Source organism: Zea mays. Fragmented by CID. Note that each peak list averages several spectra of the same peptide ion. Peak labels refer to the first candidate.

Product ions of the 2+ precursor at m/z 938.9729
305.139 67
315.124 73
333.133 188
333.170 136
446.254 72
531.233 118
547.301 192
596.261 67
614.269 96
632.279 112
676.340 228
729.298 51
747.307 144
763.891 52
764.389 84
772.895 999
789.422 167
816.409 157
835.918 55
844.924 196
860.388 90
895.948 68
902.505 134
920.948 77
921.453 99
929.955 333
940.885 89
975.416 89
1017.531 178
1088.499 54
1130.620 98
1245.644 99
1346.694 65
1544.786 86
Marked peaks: 305.14 a4 | 315.12 b4-H2O | 333.13 b4 | 333.17 y3 | 446.25 y4 | 531.23 b6 | 547.30 y5 | 614.27 b7-H2O | 632.28 b7 | 676.34 y6 | 729.30 b8-H2O | 747.31 b8 | 763.89 y14-H2O^2 | 764.39 y14-NH3^2 | 772.90 y14^2 | 789.42 y7 | 816.41 y15^2 | 835.92 y16-H2O^2 | 844.92 y16^2 | 860.39 b9 | 902.51 y8 | 929.96 p-H2O^2 | 975.42 b10 | 1017.53 y9 | 1088.50 b11 | 1130.62 y10 | 1245.64 y11 | 1346.69 y12
Candidates, best first:
1. STGSPTTDLDLLETIADK	firm, 99%
PTMs: none; Elemental formula: C79H133N19O33; Monoisotopic mass: 1875.9313 Da; Residues whose order the peaks leave open: S1-T2, P5-T6, A16-K18